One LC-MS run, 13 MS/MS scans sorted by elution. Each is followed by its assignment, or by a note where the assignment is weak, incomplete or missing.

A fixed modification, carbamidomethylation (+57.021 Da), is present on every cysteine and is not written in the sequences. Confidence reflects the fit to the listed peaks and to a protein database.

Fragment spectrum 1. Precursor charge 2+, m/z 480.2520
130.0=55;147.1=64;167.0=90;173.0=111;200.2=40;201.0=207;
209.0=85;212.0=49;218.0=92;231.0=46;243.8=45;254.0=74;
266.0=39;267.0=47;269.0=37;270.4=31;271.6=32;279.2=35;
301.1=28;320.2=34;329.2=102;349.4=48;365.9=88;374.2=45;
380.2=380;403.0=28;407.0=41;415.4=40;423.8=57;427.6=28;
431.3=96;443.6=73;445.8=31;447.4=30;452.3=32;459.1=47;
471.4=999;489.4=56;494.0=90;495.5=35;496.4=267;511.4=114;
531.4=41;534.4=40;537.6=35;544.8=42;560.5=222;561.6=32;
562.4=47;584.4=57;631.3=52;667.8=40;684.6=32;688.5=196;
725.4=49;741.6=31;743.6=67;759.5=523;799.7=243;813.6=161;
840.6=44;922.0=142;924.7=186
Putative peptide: LSAGAENVAK (98%)
Mods: none
Backbone bonds with an ion: 7 of 9
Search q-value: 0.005
Ion assignments: y1+ (147.1) | a2+ (173.0) | y2-H2O+ (200.2) | b2+ (201.0) | y2+ (218.0) | b4+ (329.2) | y8++ (380.2) | y4+ (431.3) | prec-H2O++ (471.4) | b6-H2O+ (511.4) | y5+ (560.5) | y5+ isotope (561.6) | y6+ (631.3) | y7+ (688.5) | b8-NH3+ (725.4) | y8+ (759.5) | b9+ (813.6)

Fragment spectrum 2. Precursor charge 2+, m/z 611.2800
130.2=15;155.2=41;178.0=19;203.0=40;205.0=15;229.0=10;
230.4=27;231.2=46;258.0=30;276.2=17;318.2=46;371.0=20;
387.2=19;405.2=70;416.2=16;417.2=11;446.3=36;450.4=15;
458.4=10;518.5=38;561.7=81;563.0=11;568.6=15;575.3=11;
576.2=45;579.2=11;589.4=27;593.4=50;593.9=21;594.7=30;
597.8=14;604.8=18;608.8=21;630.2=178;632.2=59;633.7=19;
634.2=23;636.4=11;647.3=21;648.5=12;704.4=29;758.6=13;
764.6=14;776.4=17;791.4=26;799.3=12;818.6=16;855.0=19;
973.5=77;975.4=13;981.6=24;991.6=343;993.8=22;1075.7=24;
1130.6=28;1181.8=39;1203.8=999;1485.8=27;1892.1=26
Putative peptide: VMSQEEIEEK (99%)
Mods: none
Backbone bonds with an ion: 9 of 9
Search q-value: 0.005
Ion assignments: b2+ (231.2) | y2+ (276.2) | b3+ (318.2) | y3+ (405.2) | b4+ (446.3) | y4+ (518.5) | y9++ (561.7) | b5+ (575.3) | y5-NH3+ (630.2) | y5+ (647.3) | b6+ (704.4) | y8-H2O+ (973.5) | y8+ (991.6) | b9+ (1075.7)

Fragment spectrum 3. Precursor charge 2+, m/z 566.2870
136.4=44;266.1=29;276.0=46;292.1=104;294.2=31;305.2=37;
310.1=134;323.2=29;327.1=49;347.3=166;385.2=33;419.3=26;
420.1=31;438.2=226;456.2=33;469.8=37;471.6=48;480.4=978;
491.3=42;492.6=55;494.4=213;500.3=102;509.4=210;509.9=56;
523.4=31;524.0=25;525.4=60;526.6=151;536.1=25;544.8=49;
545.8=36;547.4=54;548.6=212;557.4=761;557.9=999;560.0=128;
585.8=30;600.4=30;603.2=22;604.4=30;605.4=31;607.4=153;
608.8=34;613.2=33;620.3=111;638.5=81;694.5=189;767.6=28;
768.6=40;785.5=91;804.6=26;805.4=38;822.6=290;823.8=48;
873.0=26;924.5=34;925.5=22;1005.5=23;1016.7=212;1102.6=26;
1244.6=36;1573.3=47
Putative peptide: DGHQSLFATR (99%)
Mods: none
Backbone bonds with an ion: 7 of 9
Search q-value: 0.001
Ion assignments: b3-H2O+ (292.1) | b3+ (310.1) | y3+ (347.3) | b4+ (438.2) | y8++ (480.4) | y4+ (494.4) | b5+ (525.4) | prec-H2O++ (557.4) | y5+ (607.4) | b6-H2O+ (620.3) | b6+ (638.5) | y6+ (694.5) | b7+ (785.5) | y7-H2O+ (804.6) | y7-NH3+ (805.4) | y7+ (822.6) | y9+ (1016.7)

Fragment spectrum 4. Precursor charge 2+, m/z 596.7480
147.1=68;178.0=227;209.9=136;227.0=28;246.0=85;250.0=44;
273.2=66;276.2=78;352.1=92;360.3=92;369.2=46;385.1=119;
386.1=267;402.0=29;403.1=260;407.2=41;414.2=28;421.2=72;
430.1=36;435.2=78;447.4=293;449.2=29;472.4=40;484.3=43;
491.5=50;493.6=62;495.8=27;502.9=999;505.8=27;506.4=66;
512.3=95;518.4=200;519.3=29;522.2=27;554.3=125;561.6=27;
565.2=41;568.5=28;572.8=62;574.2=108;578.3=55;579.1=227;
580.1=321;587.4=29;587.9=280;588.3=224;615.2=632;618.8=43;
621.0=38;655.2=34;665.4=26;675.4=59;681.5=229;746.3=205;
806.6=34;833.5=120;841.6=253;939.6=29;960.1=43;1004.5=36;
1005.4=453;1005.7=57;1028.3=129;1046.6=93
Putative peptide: GMYCYASNVK (99%)
Mods: only the fixed ones
Backbone bonds with an ion: 8 of 9
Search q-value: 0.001
Ion assignments: y1+ (147.1) | b3+ (352.1) | y3+ (360.3) | y4+ (447.4) | a4+ (484.3) | y8++ (502.9) | b4+ (512.3) | y5+ (518.4) | y5+ isotope (519.3) | y9++ (568.5) | prec-H2O++ (587.9) | b5+ (675.4) | y6+ (681.5) | b6+ (746.3) | b7+ (833.5) | y7+ (841.6) | y8+ (1004.5) | b9+ (1046.6)

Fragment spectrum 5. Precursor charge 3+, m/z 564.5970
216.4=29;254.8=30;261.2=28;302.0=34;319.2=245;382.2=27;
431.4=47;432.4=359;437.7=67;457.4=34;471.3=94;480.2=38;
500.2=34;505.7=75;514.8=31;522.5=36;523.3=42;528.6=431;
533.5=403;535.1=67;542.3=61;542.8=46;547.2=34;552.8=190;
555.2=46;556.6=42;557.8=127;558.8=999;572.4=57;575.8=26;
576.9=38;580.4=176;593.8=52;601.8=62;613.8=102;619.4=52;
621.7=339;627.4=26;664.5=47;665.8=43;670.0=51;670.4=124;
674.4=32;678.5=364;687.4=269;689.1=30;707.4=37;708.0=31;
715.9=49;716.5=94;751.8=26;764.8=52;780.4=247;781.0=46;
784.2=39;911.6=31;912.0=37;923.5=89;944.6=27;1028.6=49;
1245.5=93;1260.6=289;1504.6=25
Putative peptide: MGIHGSPTCSMTLGSR (98%)
Mods: only the fixed ones
Backbone bonds with an ion: 9 of 15
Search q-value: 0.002
Ion assignments: y3+ (319.2) | y4+ (432.4) | b9++ (471.3) | b10++ (514.8) | y5+ (533.5) | prec-H2O+++ (558.8) | b11++ (580.4) | b12-H2O++ (621.7) | y12++ (627.4) | y6+ (664.5) | b13-H2O++ (678.5) | b14++ (715.9) | y15++ (781.0) | y8+ (911.6) | b9-H2O+ (923.5) | b10+ (1028.6) | b12+ (1260.6)

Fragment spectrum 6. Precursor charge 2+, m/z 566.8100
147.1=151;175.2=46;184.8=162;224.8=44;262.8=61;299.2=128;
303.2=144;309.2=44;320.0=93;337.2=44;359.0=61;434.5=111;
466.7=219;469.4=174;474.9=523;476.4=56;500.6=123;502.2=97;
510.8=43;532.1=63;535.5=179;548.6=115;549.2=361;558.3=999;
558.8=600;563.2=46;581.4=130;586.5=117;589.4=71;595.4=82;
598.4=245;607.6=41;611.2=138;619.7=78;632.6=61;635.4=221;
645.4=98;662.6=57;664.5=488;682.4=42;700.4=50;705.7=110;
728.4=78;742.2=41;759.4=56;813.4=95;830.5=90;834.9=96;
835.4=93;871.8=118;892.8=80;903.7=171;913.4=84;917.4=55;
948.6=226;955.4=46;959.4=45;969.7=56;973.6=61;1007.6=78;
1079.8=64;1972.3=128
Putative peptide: LANGLETMGVK (95%)
Mods: none
Backbone bonds with an ion: 6 of 10
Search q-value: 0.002
Ion assignments: y1+ (147.1) | b3+ (299.2) | y3+ (303.2) | b5+ (469.4) | y9++ (474.9) | y5+ (535.5) | b6-NH3+ (581.4) | b6+ (598.4) | y6+ (664.5) | b7-NH3+ (682.4) | y7-H2O+ (759.4) | b8-NH3+ (813.4) | b8+ (830.5) | y9+ (948.6) | b10-NH3+ (969.7)

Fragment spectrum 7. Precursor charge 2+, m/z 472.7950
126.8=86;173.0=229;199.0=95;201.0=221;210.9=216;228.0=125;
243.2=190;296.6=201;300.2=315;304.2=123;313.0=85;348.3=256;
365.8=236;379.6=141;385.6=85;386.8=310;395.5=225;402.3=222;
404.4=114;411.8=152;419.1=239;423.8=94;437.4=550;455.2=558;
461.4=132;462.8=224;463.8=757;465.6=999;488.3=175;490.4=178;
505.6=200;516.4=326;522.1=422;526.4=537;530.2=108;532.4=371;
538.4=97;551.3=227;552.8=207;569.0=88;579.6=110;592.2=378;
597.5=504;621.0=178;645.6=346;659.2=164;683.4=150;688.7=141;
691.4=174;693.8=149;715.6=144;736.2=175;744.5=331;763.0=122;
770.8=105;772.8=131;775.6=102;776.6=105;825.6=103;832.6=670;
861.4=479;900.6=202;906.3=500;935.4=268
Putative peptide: SLVLLASNK (45%) / anything else (55%)
Ion assignments: y2-H2O+ (243.2) | b3+ (300.2) | y3+ (348.3) | prec-H2O++ (463.8) | b5+ (526.4) | y5+ (532.4) | b6+ (597.5) | y6+ (645.6) | y7+ (744.5)

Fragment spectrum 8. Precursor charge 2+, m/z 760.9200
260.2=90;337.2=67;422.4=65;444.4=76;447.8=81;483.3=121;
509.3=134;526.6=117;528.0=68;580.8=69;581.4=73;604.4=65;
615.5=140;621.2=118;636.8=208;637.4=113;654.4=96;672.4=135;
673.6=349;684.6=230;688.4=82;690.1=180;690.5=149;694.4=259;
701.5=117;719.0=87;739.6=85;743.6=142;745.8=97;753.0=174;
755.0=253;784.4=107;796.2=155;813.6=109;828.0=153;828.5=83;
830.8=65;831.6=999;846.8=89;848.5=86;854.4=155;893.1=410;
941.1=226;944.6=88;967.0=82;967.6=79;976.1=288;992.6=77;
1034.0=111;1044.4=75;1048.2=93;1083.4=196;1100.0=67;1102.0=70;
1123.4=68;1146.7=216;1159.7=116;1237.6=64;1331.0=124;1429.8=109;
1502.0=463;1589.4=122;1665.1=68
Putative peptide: FTIQSLSAGQLDLK (95%)
Mods: none
Backbone bonds with an ion: 6 of 13
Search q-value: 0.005
Ion assignments: y2+ (260.2) | y11++ (580.8) | b6-H2O+ (672.4) | y6+ (673.6) | b6+ (690.5) | y8-H2O+ (813.6) | b8-H2O+ (830.8) | y8+ (831.6) | b8+ (848.5) | y9+ (944.6) | b11+ (1146.7) | y11+ (1159.7)

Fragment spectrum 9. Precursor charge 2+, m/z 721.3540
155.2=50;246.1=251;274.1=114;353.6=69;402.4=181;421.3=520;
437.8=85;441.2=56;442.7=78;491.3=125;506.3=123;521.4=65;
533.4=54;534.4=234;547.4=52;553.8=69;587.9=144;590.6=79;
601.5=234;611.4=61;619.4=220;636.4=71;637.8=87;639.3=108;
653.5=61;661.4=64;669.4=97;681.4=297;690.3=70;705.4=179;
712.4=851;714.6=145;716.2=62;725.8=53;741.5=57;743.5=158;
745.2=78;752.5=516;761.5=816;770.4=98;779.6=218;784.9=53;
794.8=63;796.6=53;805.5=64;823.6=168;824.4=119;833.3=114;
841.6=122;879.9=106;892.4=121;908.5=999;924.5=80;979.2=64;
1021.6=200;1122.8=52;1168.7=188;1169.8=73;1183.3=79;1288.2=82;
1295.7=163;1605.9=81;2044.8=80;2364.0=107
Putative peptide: CLFIFCPEDIK (85%) / anything else (15%)
Mods: only the fixed ones
Backbone bonds with an ion: 6 of 10
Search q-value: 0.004
Ion assignments: a2+ (246.1) | b2+ (274.1) | b3+ (421.3) | a4+ (506.3) | b4+ (534.4) | y5+ (601.5) | a5+ (653.5) | b5+ (681.4) | prec-H2O++ (712.4) | y6-H2O+ (743.5) | y6+ (761.5) | b6+ (841.6) | y7+ (908.5) | y8+ (1021.6) | y9+ (1168.7) | y9+ isotope (1169.8) | b10+ (1295.7)

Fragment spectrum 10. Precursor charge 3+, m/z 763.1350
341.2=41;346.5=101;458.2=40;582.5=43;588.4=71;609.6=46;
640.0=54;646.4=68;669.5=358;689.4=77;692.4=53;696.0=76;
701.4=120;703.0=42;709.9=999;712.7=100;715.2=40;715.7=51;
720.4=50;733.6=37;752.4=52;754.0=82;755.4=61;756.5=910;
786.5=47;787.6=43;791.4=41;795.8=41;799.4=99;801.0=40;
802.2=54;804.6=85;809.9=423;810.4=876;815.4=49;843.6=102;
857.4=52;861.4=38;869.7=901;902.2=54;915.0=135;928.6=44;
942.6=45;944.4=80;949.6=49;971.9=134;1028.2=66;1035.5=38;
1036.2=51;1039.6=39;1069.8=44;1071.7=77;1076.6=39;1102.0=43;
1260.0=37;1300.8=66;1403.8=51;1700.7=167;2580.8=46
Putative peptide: no reliable match

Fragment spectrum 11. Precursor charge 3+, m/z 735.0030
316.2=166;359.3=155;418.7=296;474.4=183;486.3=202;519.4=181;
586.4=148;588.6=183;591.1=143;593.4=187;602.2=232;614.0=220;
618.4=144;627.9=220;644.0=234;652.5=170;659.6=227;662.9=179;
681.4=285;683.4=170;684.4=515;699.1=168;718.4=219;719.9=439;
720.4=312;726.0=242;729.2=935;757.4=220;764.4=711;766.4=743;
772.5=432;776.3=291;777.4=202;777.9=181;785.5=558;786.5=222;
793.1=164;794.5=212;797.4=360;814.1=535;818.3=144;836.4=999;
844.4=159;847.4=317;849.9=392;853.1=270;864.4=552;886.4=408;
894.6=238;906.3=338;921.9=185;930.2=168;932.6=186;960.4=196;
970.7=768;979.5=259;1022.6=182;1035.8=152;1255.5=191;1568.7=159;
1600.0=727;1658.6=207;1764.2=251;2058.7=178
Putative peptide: VYELFTEGEWIAMCDDPK (90%)
Mods: only the fixed ones
Backbone bonds with an ion: 10 of 17
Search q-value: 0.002
Ion assignments: y3+ (359.3) | y7++ (418.7) | y4+ (474.4) | b10++ (627.9) | b5+ or y11-H2O++ (652.5) | b11++ (684.4) | b12++ (719.9) | y12++ (726.0) | prec-H2O+++ (729.2) | y13++ or b13-H2O++ (776.3) | b13++ (785.5) | y7-H2O+ (818.3) | y7+ (836.4) | y14++ (849.9) | b7-H2O+ (864.4) | y15++ (906.3) | y16++ (970.7)

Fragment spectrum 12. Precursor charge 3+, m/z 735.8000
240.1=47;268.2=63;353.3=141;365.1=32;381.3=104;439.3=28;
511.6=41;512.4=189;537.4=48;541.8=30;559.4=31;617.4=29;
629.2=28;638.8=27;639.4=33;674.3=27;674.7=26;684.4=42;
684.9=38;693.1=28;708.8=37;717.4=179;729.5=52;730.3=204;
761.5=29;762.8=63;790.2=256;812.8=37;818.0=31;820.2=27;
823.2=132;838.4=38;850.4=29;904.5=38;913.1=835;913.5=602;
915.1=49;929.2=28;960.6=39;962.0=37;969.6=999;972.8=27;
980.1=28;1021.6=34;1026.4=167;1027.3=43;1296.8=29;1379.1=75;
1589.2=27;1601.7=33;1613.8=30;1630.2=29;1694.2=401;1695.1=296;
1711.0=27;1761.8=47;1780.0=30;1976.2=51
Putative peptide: unassigned

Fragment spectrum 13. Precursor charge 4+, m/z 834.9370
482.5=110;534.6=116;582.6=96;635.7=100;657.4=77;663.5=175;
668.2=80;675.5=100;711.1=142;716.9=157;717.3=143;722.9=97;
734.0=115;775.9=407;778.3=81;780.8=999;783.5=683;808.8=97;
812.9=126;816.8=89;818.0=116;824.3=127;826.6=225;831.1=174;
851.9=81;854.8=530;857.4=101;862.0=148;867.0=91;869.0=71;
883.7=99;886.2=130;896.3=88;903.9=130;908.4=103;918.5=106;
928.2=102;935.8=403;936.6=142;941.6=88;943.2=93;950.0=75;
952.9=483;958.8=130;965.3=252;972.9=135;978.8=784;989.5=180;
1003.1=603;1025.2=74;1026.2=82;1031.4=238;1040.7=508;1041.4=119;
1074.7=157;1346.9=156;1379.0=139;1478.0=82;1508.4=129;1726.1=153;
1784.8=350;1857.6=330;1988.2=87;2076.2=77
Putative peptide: AFIAMELNVSIENTHAFVLGGHGDTMVPLPR (90%)
Mods: none
Backbone bonds with an ion: 9 of 30
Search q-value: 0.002
Ion assignments: y4+ (482.5) | b6+ (663.5) | y19-NH3+++ (668.2) | y13++ (675.5) | y20+++ or b13++ (716.9) | y22+++ (783.5) | y23+++ (816.8) | y24+++ (854.8) | y18++ or b27+++ (952.9) | y27+++ (978.8) | b9+ (989.5) | y20++ (1074.7) | b26++ (1379.0) | b18+ (1988.2)

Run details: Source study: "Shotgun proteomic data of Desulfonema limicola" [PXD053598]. The sample was taken from Desulfonema limicola str. Jadebusen. Cell pellets lysed in urea/thiourea buffer, reduced, alkylated, trypsin in-solution digest; 1 µg peptides on nanoRSLC trap plus 25 cm C18 column, 240-min gradient, captive spray ESI positive, amaZon speed ETD ion trap, top-20 MS/MS. Cleavage enzyme: trypsin. Spectrometer: Bruker Daltonics amaZon series. Fragment tolerance: 0.5 m/z.